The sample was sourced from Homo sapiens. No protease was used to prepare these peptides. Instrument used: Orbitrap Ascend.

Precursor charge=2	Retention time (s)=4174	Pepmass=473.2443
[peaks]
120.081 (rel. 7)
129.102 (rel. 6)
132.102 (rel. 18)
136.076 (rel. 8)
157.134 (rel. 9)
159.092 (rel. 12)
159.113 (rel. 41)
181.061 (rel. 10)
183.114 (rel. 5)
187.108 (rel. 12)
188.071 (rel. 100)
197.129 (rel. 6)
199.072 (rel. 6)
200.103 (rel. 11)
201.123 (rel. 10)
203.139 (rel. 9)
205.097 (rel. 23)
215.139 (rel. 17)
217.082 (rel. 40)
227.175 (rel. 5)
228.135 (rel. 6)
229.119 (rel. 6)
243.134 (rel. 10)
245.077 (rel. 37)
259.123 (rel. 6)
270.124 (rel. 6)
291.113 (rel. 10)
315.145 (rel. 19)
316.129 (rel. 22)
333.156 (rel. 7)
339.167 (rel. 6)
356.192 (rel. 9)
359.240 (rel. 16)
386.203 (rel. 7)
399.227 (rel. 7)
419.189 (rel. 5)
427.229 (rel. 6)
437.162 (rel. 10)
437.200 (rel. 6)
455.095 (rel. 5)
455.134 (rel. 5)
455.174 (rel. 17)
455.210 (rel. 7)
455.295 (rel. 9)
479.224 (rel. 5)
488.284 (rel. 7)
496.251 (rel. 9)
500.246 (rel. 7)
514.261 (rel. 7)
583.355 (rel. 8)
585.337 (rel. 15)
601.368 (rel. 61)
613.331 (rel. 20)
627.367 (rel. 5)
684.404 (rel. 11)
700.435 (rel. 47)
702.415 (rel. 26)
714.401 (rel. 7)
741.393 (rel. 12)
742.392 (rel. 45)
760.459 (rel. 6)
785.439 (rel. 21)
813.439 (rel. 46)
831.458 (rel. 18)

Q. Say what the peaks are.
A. y1 at 205.10, y2-NH3 at 316.13, b6 at 613.33, y2-H2O at 315.15, a6 at 585.34, W immonium at 159.09, b7 at 741.39, b3 at 356.19, b5-H2O at 496.25, b5 at 514.26, y2 at 333.16, b3-NH3 at 339.17, b2 at 228.14

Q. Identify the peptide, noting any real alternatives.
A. LNQTGVQW - fairly confident, 85%

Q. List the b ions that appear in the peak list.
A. b2, b3, b5, b6 and b7.

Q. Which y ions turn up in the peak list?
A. y1 and y2.

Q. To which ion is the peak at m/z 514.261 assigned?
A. Peak at m/z 514.261, assigned b5: the first 5 residues (LNQTG), charge 1+.

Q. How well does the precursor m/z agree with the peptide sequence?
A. The calculated m/z is 473.2431, so the error is +2.6 ppm.